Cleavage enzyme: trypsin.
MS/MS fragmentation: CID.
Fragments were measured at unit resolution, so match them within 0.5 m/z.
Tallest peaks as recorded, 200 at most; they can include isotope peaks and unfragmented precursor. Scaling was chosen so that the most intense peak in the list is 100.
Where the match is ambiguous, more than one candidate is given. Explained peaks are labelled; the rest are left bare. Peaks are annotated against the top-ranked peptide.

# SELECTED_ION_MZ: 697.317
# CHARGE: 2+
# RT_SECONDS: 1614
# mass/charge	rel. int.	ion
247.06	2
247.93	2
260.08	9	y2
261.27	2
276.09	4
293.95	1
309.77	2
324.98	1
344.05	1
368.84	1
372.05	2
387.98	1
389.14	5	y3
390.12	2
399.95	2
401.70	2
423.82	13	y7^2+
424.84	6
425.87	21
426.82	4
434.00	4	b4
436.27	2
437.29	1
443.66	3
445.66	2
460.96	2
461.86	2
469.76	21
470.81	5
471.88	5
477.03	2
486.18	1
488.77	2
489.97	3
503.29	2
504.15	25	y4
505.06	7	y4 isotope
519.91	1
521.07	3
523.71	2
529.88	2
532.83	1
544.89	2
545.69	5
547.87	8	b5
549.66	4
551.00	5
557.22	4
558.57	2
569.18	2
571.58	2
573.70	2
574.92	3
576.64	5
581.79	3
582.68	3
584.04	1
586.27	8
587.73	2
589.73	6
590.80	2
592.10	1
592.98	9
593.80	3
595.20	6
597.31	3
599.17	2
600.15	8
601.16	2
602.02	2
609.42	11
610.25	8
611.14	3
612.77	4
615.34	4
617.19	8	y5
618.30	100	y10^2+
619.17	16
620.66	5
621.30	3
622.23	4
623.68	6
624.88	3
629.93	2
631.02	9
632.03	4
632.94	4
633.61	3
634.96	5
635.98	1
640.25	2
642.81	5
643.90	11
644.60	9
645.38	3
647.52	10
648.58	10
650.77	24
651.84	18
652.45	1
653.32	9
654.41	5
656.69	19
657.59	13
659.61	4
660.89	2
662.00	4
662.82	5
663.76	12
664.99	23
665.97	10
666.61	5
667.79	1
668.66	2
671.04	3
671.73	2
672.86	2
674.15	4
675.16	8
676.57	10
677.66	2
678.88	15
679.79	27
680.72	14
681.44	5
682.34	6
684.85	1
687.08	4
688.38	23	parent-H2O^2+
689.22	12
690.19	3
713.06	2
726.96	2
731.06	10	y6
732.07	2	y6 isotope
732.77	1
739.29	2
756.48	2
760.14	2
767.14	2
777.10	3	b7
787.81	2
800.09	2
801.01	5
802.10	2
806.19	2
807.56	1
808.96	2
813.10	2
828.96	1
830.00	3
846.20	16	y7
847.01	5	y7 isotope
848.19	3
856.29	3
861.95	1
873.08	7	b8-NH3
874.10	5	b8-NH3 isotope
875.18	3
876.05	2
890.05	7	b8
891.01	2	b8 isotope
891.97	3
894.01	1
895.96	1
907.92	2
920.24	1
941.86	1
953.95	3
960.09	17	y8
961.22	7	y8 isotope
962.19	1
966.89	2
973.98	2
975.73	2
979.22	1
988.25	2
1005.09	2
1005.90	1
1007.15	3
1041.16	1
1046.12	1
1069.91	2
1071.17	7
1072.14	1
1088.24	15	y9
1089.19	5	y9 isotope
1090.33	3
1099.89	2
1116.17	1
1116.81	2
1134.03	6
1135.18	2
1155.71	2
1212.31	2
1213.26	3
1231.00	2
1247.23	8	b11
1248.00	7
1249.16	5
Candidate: SAM[Oxidation]QNDNIDEIK
Match confidence: 99%
Alternatives: none
Modified residues: oxidation on M3 | Elemental formula: C55H92N16O24S | Calculated mass: 1392.6191 Da | Matched intensity: 29%